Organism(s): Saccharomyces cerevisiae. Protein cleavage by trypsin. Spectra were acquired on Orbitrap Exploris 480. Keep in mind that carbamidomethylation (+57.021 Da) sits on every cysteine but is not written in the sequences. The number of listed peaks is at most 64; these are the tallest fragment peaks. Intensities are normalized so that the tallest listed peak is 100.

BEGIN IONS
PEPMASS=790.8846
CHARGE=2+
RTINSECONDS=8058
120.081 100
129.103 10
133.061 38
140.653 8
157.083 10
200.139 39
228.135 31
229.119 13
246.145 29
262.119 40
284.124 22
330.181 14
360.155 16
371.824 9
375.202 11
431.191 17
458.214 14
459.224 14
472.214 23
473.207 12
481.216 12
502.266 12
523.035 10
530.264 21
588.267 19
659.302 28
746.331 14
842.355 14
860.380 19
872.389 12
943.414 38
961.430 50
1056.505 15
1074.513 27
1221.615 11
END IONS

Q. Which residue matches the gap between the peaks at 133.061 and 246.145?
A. The observed gap, 113.084, agrees with the residue mass of leucine or isoleucine (L/I), 113.084.

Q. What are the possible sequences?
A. APDFVESNTIFNLN
Confidence: 0.99

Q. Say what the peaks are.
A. 133.061 [y1]; 246.145 [y2]; 284.124 [b3]; 431.191 [b4]; 530.264 [b5]; 659.302 [b6]; 746.331 [b7]; 860.380 [b8]; 961.430 [b9]; 1074.513 [b10]; 228.135 [y2-H2O]; 229.119 [y2-NH3]; 943.414 [b9-H2O]; 1056.505 [b10-H2O]; 502.266 [a5]; 262.119 [int. FN]; 360.155 [int. PDF]; 375.202 [int. IFN]; 459.224 [int. PDFV]; 588.267 [int. PDFVE]; 120.081 [F immonium]